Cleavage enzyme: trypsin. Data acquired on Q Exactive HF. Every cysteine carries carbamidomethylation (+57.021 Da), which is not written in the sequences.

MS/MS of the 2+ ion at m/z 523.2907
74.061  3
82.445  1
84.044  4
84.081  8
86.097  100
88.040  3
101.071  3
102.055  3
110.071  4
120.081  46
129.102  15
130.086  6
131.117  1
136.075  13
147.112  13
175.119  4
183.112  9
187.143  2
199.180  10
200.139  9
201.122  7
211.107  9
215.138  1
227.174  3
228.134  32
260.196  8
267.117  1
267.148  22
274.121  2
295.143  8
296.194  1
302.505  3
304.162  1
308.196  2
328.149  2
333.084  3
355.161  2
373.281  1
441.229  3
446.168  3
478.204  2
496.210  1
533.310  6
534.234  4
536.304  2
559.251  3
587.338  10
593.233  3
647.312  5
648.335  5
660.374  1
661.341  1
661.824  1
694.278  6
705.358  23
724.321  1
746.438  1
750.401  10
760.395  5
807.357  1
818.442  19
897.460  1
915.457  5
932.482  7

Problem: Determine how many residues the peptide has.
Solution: The peptide is 9 residues long.

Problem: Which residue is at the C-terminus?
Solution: That is lysine (K).

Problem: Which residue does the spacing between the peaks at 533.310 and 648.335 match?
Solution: Subtraction gives 115.025, which matches the residue mass of aspartate (D) (115.027).

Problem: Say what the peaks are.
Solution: 147.112 = y1, 260.196 = y2, 373.281 = y3, 533.310 = y4, 648.335 = y5, 705.358 = y6, 818.442 = y7, 932.482 = y8, 228.134 = b2, 129.102 = y1-H2O, 130.086 = y1-NH3, 915.457 = y8-NH3, 211.107 = b2-NH3, 200.139 = a2, 199.180 = int(LL-CO), 227.174 = int(LL), 274.121 = int(CL), 333.084 = int(GDC), 446.168 = int(LGDC), 84.081 = immonium K-NH3, 86.097 = immonium L/I, 88.040 = immonium D

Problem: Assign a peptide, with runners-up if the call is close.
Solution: LNLGDCLLK
Confidence in the match: almost certain, 99%

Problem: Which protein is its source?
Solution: Ran-GTPase activating protein 1 C-terminal domain-containing protein (100122043, A0A7M7HD47), residues 273 to 281.

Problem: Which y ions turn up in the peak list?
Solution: y1, y2, y3, y4, y5, y6, y7 and y8.

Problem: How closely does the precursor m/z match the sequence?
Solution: The calculated m/z is 523.2892, so the error is +2.9 ppm.

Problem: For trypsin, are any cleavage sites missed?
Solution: Count: 0.